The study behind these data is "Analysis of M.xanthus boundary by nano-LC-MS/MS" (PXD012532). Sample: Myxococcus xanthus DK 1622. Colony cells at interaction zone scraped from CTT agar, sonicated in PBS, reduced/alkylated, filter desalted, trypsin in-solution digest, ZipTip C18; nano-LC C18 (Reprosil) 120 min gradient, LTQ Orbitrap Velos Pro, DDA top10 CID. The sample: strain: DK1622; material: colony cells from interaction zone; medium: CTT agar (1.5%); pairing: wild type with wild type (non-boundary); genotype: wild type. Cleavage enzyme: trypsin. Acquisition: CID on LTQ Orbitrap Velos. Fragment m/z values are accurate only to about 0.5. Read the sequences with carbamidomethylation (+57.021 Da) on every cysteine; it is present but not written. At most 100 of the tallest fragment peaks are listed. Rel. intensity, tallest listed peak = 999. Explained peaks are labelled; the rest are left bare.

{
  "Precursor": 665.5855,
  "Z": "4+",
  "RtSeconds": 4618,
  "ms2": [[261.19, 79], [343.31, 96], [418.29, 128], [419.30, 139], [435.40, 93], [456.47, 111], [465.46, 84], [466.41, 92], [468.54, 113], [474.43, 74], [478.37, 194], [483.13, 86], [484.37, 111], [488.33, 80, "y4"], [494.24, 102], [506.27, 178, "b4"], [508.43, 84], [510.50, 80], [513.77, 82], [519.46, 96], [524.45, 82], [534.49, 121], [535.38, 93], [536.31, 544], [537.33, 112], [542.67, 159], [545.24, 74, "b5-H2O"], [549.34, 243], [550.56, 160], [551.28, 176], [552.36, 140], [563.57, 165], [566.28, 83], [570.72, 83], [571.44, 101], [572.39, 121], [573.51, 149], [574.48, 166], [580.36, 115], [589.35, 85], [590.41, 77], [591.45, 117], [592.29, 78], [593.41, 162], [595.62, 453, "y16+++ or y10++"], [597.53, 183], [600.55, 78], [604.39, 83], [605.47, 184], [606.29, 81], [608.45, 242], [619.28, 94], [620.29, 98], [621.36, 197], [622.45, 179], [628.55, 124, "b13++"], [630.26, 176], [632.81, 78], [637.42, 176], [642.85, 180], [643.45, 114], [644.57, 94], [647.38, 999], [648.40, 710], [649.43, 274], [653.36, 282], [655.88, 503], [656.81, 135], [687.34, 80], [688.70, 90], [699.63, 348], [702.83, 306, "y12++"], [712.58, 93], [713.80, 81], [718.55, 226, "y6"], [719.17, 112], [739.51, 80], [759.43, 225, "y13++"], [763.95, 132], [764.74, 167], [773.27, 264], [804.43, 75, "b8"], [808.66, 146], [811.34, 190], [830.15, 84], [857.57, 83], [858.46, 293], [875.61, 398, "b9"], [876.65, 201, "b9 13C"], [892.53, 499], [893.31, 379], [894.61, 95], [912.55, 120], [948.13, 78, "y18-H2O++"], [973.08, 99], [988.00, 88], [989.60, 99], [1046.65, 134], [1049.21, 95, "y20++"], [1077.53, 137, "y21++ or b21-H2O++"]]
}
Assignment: VENYGPSGAPAVLVDYAHTDDALKR[+0.9840] - 0.40; or VENYGPSGAPAVLVDYAHTDDALKR picked at isotope +1 - 0.20; or another sequence or form - 0.40